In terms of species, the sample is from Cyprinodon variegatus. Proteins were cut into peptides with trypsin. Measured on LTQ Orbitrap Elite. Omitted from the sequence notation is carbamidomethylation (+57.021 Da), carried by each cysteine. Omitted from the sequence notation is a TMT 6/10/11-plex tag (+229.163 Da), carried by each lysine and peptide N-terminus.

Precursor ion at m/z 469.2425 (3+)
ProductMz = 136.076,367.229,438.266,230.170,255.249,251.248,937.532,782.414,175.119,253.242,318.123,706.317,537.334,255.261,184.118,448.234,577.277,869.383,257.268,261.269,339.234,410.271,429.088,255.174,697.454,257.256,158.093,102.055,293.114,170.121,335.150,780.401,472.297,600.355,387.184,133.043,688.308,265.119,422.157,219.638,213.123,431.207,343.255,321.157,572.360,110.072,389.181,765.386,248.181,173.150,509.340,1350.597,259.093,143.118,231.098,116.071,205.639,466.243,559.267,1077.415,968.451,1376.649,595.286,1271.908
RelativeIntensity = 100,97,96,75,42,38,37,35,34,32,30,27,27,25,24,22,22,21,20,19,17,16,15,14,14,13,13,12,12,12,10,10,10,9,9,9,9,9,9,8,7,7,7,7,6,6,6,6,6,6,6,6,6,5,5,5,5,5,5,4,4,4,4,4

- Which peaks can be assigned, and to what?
  102.055 -> immonium E, 110.072 -> immonium H, 133.043 -> immonium C(cam), 136.076 -> immonium Y, 158.093 -> y(1)-NH3, 175.119 -> y(1), 184.118 -> b(1)++, 219.638 -> b(2)++, 230.170 -> intact tag, 231.098 -> int. EE-CO, 259.093 -> int. EE, 265.119 -> int. YE-CO, 293.114 -> int. YE, 318.123 -> y(2)-NH3, 335.150 -> y(2), 339.234 -> a(1), 367.229 -> b(1), 410.271 -> a(2), 422.157 -> int. YEE, 431.207 -> y(3)-NH3, 438.266 -> b(2), 448.234 -> y(3), 509.340 -> a(3), 537.334 -> b(3), 559.267 -> y(4)-H2O, 577.277 -> y(4), 688.308 -> y(5)-H2O, 706.317 -> y(5), 869.383 -> y(6), 968.451 -> y(7)

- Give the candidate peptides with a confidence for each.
  1. HAVYEEICR (prob. 99%)